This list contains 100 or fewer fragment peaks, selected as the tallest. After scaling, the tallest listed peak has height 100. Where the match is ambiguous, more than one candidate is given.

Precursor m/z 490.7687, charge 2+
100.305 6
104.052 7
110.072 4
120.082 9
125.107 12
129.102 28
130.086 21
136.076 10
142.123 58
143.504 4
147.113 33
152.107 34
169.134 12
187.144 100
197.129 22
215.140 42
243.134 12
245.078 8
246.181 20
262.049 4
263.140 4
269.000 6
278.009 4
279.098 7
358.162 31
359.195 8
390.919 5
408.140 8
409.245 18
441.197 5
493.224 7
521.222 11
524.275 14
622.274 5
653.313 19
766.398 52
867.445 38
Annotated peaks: 129.102 -> y1-H2O; 130.086 -> y1-NH3; 136.076 -> immonium Y; 147.113 -> y1; 187.144 -> a2; 197.129 -> b2-H2O; 215.140 -> b2; 243.134 -> int LE; 245.078 -> int ED; 246.181 -> y2; 263.140 -> int YV; 279.098 -> int DY; 358.162 -> int LED; 408.140 -> int EDY; 409.245 -> y3; 521.222 -> int LEDY; 524.275 -> y4; 653.313 -> y5; 766.398 -> y6; 867.445 -> y7
Call: LTLEDYVK, 99%
Modified residues: none
Formula: C45H73N9O15
Matched intensity: 73%
Bonds covered: 7 of 7
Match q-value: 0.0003
Measured neutral mass: 979.523 Da
Residues whose order the peaks leave open: none

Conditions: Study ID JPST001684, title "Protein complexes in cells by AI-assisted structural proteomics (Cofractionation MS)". Sample from Bacillus subtilis subsp. subtilis str. 168. Proteolytic enzyme: trypsin. Instrument for these spectra: Q Exactive.